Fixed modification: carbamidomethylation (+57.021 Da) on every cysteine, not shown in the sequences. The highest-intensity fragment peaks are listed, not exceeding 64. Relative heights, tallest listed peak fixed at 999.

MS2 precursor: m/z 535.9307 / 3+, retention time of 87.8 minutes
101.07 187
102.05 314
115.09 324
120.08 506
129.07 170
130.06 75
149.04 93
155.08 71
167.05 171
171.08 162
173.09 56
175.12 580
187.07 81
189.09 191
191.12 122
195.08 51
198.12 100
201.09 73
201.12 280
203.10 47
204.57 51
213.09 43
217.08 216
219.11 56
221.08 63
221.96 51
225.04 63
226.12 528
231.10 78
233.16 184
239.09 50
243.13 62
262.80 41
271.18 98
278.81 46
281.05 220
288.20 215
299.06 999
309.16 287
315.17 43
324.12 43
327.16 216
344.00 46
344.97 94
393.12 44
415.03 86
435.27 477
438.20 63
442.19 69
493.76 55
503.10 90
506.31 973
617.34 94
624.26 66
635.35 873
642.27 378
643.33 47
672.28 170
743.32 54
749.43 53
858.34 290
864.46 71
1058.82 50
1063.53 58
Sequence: TDPQTEADIEAFIR
Match confidence: 99%
Mods: none | Formula: C69H108N18O26 | Theoretical neutral mass: 1604.7682 Da | Mass error: +1.3 ppm | Intensity explained: 65% | Cleavages seen: 11 of 13
Annotation: imm. Q = 101.07, imm. E = 102.05, imm. F = 120.08, internal-EA-CO = 173.09, y1 = 175.12, internal-AD = 187.07, a2 = 189.09, internal-AF-CO = 191.12, internal-PQ-CO = 198.12, internal-EA = 201.09, internal-TE-CO = 203.10, internal-DP = 213.09, b2 = 217.08, internal-AF = 219.11, internal-PQ = 226.12, internal-TE = 231.10, internal-IE = 243.13, y2-NH3 = 271.18, y2 = 288.20, internal-PQT-H2O = 309.16, internal-PQT = 327.16, y3 = 435.27, b4 = 442.19, y4 = 506.31, y5-H2O = 617.34, y5 = 635.35, internal-PQTEAD = 642.27, b6 = 672.28, b7 = 743.32, b8 = 858.34, y9 = 1063.53

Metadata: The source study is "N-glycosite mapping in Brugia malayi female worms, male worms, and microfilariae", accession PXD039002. Derived from Brugia malayi. The protease used was trypsin. Mass spectrometer: Q Exactive. Fragmentation method: HCD.